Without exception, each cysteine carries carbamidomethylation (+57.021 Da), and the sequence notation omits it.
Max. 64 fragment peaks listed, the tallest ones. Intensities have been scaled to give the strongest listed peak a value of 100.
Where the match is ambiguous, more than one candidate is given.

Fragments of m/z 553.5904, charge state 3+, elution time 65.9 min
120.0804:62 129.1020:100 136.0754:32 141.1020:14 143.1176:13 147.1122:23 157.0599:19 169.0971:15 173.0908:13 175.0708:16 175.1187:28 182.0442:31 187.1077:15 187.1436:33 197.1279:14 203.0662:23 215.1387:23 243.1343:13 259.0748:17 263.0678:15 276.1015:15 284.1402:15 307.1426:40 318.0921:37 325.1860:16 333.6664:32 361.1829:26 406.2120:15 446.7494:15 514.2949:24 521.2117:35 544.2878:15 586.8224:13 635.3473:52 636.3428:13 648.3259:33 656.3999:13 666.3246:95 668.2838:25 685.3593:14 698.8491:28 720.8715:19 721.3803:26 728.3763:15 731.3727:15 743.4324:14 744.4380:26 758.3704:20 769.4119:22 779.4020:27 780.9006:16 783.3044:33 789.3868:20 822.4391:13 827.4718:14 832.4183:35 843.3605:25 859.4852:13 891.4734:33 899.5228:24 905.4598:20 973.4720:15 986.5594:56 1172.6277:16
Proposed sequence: DM[Oxidation]TCEVKLPYVCK
Assignment confidence: 99%
PTMs: oxidation on M2
Calculated monoisotopic mass: 1657.7514 Da
Source protein: Regenerating islet-derived protein 3-beta (Reg3b, P35230)
Residues: 160-172
Neutral mass: 1657.749 Da
Residues whose order the peaks leave open: D1-M2, C4-K7, P9-Y10
Fragment matches: 129.1020 y1-H2O | 666.3246 y5 | 307.1426 y2 | 648.3259 y10++ | 333.6664 y5++ | 136.0754 Y immonium | 698.8491 y11++ | 779.4020 y6 | 147.1122 y1 | 263.0678 b2 | 406.2120 y3

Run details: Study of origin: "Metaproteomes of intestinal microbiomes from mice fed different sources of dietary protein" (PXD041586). Recorded for this sample: strain: C57BL/6J; material: feces; treatment: 20% casein protein diet. Proteins were cut into peptides with trypsin. Instrument: Q Exactive HF; fragmentation: HCD.